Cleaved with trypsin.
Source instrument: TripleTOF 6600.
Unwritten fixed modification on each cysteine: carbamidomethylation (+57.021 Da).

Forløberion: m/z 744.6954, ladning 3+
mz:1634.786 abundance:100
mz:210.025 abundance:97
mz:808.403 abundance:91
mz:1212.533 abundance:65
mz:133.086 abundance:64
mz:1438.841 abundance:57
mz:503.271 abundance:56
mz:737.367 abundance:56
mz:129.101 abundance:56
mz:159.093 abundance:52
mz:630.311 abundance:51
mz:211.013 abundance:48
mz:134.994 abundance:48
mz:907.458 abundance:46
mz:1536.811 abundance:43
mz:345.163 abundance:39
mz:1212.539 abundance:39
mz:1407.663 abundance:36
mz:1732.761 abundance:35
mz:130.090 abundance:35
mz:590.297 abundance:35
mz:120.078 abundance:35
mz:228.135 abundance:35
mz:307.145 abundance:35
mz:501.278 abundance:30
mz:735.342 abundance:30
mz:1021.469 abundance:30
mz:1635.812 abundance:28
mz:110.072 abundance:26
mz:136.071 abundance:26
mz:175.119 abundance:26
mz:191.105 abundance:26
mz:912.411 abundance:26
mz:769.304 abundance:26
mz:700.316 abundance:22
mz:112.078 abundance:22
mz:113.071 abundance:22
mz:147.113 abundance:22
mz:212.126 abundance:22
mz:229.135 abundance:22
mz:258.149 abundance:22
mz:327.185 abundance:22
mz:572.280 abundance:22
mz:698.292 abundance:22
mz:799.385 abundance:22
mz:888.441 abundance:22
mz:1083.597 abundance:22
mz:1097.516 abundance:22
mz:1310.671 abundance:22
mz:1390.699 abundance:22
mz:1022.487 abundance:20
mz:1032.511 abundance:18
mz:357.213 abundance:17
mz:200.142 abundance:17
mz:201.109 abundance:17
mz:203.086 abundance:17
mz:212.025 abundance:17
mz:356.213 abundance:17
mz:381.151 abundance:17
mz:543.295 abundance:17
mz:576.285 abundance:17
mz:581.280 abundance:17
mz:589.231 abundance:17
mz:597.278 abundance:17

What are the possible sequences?
SAWVHKDESGDIVAFSPVCK
Reliability: 99%

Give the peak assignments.
147.113 = y1; 307.145 = y2; 503.271 = y4; 590.297 = y5; 737.367 = y6; 808.403 = y7; 907.458 = y8; 345.163 = b3; 581.280 = b5; 1097.516 = b10; 1212.533 = b11; 129.101 = y1-H2O; 572.280 = y5-H2O; 1634.786 = y15-NH3; 1022.487 = b9-H2O; 1407.663 = b13-NH3; 110.072 = imm. H; 120.078 = imm. F; 159.093 = imm. W

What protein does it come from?
Menaquinol:cytochrome c reductase iron-sulfur subunit (qcrA, A0A9X4X0Y4), residues 84 to 103; number of other genes with the same peptide: 4.

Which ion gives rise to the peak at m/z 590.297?
m/z 590.297, ion y5, the last 5 residues (SPVCK), charge 1+.

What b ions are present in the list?
b3, b5, b10 and b11.